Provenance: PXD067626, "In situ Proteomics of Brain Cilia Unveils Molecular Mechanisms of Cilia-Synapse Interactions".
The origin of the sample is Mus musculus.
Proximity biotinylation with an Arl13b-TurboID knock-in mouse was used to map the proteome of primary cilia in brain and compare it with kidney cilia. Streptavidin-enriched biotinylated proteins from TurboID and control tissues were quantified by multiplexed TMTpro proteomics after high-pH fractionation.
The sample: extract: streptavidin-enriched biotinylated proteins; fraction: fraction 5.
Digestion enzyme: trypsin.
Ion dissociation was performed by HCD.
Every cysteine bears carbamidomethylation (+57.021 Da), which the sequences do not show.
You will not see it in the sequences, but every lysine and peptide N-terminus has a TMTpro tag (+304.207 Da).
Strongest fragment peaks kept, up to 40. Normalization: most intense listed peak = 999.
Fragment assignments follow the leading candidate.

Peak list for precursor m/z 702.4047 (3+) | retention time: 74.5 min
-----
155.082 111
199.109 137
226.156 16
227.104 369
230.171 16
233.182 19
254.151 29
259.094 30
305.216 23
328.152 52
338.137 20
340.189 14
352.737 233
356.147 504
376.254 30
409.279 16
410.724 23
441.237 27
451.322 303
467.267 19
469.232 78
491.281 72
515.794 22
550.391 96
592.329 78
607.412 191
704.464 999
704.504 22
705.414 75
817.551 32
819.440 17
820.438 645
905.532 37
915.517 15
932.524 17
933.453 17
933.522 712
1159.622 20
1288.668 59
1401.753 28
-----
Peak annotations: y4 704.464; b6 933.522; b5 820.438; int. PEE 356.147; int. PE 227.104; y1 451.322; y4++ 352.737; y3 607.412; int. PE-CO 199.109; int. PG 155.082; y2 550.391; b3 592.329; int. LPEE 469.232; b4 705.414; b2 491.281; b9 1288.668; a6 905.532; y5 817.551; int. EE 259.094; b1 376.254; int. PGV 254.151; b10 1401.753; intact tag 305.216; b8 1159.622; int. PEE-H2O 338.137; y5++ 409.279; b6-H2O 915.517; int. LPE 340.189
Top candidate: ADTLDLPEELPGVK, 0.99
Formula: C82[13C]14H159N17[15N]4O30; Monoisotopic mass: 2104.1913 Da; Explained intensity: 95%; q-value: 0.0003; Taxon: Mus musculus; Neutral mass: 2104.192 Da